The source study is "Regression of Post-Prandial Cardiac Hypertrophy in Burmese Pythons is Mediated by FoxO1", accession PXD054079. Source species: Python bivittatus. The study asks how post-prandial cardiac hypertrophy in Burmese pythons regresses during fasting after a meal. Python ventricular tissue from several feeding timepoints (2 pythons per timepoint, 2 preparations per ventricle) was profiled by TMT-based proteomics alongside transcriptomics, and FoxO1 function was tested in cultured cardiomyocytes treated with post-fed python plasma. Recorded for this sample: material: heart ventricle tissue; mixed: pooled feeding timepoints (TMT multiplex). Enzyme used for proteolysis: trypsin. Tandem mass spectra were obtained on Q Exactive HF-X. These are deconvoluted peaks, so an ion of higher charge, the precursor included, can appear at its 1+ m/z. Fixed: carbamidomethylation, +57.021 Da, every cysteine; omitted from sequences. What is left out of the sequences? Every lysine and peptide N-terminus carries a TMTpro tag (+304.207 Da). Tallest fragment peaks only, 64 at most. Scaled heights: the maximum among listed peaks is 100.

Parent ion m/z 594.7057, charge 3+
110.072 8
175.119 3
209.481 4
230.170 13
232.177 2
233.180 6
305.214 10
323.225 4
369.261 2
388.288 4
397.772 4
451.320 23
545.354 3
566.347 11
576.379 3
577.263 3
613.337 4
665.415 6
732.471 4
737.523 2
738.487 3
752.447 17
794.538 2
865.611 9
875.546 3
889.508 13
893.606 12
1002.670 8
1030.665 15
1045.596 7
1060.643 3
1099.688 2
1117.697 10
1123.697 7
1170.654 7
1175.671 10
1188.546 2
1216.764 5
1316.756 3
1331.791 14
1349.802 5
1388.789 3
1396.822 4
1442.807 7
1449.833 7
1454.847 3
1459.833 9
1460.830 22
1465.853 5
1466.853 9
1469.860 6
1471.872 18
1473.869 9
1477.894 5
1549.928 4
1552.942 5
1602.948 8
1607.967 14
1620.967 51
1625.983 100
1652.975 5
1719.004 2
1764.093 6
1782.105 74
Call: KGVHSVDK
ID confidence: 0.99
Mods: only the fixed ones
Formula: C61[13C]21H139N15[15N]6O21
Monoisotopic mass: 1781.0981 Da
Error: -1.6 ppm
Matched intensity: 39%
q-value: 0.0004
Source protein: Serine hydroxymethyltransferase (SHMT2, A0A9F2QUC1)
Observed mass: 1781.095 Da
Labelled peaks:
110.072	imm. H
305.214	whole tag
369.261	b1++
397.772	b2++
451.320	y1
566.347	y2
665.415	y3
737.523	b1
752.447	y4
794.538	b2
865.611	a3
889.508	y5
893.606	b3
1002.670	a4
1030.665	b4
1045.596	y7
1099.688	b5-H2O
1117.697	b5
1216.764	b6
1331.791	b7
1782.105	precursor